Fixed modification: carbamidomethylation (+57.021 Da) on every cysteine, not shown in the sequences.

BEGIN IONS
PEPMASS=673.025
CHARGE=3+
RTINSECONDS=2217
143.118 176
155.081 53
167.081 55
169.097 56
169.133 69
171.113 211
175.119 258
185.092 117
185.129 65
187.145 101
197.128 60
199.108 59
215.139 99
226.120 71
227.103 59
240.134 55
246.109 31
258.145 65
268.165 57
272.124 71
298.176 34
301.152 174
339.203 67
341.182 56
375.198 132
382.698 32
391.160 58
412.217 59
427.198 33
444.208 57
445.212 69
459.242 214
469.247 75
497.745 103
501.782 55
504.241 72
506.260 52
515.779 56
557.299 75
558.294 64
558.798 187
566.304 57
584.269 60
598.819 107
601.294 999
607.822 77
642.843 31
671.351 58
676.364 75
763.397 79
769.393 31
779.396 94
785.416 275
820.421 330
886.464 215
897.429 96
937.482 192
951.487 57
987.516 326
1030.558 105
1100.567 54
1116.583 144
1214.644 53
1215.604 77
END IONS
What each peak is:
  175.119 y1
  375.198 y3
  504.241 y4
  601.294 y5
  301.152 y5 2+
  785.416 y7
  886.464 y8
  987.516 y9
  171.113 b2
  258.145 b3
  763.397 b7
  820.421 b8
  459.242 b9 2+
  1030.558 b10
  515.779 b10 2+
  566.304 b11 2+
  584.269 y5-NH3
  240.134 b3-H2O
  339.203 b4-H2O
  557.299 b11-H2O 2+
  1214.644 b12-H2O
  607.822 b12-H2O 2+
  143.118 a2
  155.081 internal GP
  169.097 internal AP
  185.129 internal LA
  187.145 internal IT-CO
  197.128 internal IT-H2O
  199.108 internal PE-CO
  215.139 internal IT
  227.103 internal PE
  268.165 internal GPI
  506.260 internal VKYD
ID: VASVKYDGPITTLAPEAER, high, 99%
Modified residues: none
Intensity explained: 67%
Backbone bonds with an ion: 12 of 18
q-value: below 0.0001
Source protein: Peptidase, M16 family (CCNA_03699, A0A0H3CC94)
Order not shown by the fragments: V1-A2, V4-D7, L13-A14, A17-E18

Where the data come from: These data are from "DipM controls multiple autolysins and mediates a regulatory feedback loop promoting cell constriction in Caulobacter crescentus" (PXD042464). The sample was sourced from Caulobacter vibrioides. Proteins were proteolysed with trypsin. Acquisition: HCD on Q Exactive Plus.